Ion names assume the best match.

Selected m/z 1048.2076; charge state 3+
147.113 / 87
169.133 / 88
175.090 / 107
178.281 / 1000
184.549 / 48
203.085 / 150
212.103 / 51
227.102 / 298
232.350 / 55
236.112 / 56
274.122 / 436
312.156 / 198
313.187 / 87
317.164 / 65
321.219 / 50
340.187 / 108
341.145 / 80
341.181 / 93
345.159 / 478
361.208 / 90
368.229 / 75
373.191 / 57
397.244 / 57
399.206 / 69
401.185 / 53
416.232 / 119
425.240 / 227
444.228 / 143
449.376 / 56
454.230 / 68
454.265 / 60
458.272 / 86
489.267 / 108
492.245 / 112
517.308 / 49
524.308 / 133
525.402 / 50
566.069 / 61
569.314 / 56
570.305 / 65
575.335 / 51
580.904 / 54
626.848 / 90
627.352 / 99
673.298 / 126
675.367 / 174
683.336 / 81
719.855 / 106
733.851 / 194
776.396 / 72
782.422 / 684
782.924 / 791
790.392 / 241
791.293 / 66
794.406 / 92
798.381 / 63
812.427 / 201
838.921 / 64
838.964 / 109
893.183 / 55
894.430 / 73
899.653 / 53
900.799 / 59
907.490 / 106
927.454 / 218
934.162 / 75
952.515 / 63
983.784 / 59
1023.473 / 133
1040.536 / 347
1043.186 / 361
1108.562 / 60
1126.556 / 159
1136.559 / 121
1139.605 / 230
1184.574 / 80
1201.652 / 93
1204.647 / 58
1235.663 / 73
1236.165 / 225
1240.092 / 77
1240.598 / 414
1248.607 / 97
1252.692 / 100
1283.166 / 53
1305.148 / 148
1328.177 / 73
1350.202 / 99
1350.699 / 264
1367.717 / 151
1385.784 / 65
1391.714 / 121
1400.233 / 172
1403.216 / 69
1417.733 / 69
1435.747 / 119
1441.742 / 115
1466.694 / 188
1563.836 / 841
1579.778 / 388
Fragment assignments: 1563.84 [y14]; 782.92 [y14²⁺ 13C]; 782.42 [y14²⁺]; 345.16 [b4]; 274.12 [b3]; 1240.60 [b13]; 1579.78 [b16]; 1040.54 [y9]; 227.10 [internal PE]; 1350.70 [y12-NH3]; 790.39 [b16²⁺]; 1139.61 [y10]; 425.24 [internal IPVD]; 927.45 [y8]; 812.43 [y7]; 312.16 [internal PVD]; 733.85 [b15²⁺]; 1466.69 [b15]; 675.37 [y6]; 1126.56 [b12]; 1367.72 [y12]; 203.09 [b2]; 444.23 [b5]; 524.31 [internal PVDLV]; 673.30 [b8]; 1391.71 [b27²⁺]; 416.23 [a5]; 838.96 [y15²⁺]; 340.19 [internal PEI]; 489.27 [y4]; 175.09 [a2]; 1252.69 [y11]; 627.35 [y11²⁺ 13C]; 1350.20 [y25²⁺]; 341.18 [internal PDK]; 626.85 [y11²⁺]; 361.21 [y3]; 147.11 [y1]; 341.15 [internal NPE]; 1235.66 [y22²⁺]; 454.23 [internal INPE]; 570.31 [y10²⁺]; 317.16 [a4]; 838.92 [b17²⁺]; 454.27 [internal PDKI]; 373.19 [internal MAAV]; 212.10 [internal NP]
First choice: AMAAVGGDPDKINPEIPVDLVIDHSVQVDK
Assignment confidence: firm
Lower-ranked matches: -
Modifications: none; Monoisotopic mass: 3141.6016 Da; Mass error: -0.2 ppm; Intensity explained: 64%; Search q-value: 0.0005; Species: Bacillus subtilis; Measured neutral mass: 3141.601 Da; Order not shown by the fragments: A1-M2, G6-D8, P9-I12, P14-E15, S25-V26, V28-D29

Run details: Material from Bacillus subtilis subsp. subtilis str. 168 was analysed. The digest was prepared with trypsin. Mass spectrometer: Orbitrap Fusion Lumos.